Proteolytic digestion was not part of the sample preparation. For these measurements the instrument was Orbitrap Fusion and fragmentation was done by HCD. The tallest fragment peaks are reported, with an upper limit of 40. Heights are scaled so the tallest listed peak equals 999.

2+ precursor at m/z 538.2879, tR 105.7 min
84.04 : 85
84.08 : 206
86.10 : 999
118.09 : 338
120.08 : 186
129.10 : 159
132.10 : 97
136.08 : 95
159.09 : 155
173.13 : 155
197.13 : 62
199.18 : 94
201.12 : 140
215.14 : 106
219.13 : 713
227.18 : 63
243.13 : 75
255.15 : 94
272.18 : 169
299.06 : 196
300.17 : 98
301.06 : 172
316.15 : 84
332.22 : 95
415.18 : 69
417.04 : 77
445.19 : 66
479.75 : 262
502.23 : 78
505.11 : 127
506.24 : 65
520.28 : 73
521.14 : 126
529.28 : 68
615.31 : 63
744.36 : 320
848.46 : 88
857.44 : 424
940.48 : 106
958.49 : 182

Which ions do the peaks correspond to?
m/z 118.09: y1
m/z 219.13: y2
m/z 332.22: y3
m/z 300.17: b2
m/z 502.23: b4
m/z 615.31: b5
m/z 744.36: b6
m/z 857.44: b7
m/z 958.49: b8
m/z 201.12: y2-H2O
m/z 940.48: b8-H2O
m/z 272.18: a2
m/z 529.28: p-H2O^2
m/z 197.13: int(IT-H2O)
m/z 215.14: int(IT)
m/z 243.13: int(LE)
m/z 316.15: int(LSD)
m/z 445.19: int(SDLE)
m/z 84.04: imm. E-H2O
m/z 86.10: imm. L/I
m/z 159.09: imm. W

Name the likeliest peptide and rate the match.
1. WLSDLEITV - confident

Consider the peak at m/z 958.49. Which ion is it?
Peak m/z 958.49 -> b8: the first 8 residues (WLSDLEIT), charge 1+.